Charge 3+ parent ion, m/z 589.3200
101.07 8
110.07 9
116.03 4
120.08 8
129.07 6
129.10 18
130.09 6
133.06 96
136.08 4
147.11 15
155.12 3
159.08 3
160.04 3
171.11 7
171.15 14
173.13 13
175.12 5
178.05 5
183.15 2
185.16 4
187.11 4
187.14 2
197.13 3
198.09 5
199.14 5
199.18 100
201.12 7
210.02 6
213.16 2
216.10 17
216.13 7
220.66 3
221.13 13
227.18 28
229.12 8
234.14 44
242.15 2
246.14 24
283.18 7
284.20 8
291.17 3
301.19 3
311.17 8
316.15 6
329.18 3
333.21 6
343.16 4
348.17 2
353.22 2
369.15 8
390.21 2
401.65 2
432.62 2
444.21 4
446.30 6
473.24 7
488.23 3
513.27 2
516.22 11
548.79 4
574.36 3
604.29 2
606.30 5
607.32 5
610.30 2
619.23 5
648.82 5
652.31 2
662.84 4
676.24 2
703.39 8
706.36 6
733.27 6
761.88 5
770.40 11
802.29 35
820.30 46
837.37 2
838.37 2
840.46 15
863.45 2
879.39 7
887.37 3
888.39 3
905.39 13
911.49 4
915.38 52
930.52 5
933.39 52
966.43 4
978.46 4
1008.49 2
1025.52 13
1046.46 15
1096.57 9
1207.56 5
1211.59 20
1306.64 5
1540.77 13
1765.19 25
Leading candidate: ILGASIDANAHEQLVSK
Probability: 99%
Modified residues: none
Elemental formula: C76H128N22O26
Error: +0.7 ppm
Share of listed intensity explained: 38%
Cleavages seen: 15 of 16
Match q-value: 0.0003
Neutral mass: 1764.938 Da
Stretches of unproven order: none
Fragment annotation:
mz,ion
101.07,Imm-Q
110.07,Imm-H
129.10,y1-18
130.09,y1-17
147.11,y1
198.09,internal GAS-18
199.18,a2
216.10,internal GAS
216.13,y2-18
227.18,b2
234.14,y2
242.15,internal LGA
284.20,b3
316.15,internal SID
329.18,internal LGAS
333.21,y3
446.30,y4
513.27,y9^2
548.79,y10^2
574.36,y5
606.30,y11^2
652.31,b13-17^2
662.84,y12^2
703.39,y6
706.36,y13^2
761.88,y15-17^2
770.40,y15^2
840.46,y7
911.49,y8
1008.49,y9-17
1025.52,y9
1096.57,y10
1211.59,y11

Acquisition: Digestion was done with trypsin. The mass spectrometer was Orbitrap Fusion. The software merged each recognised isotope cluster into one peak at charge 1.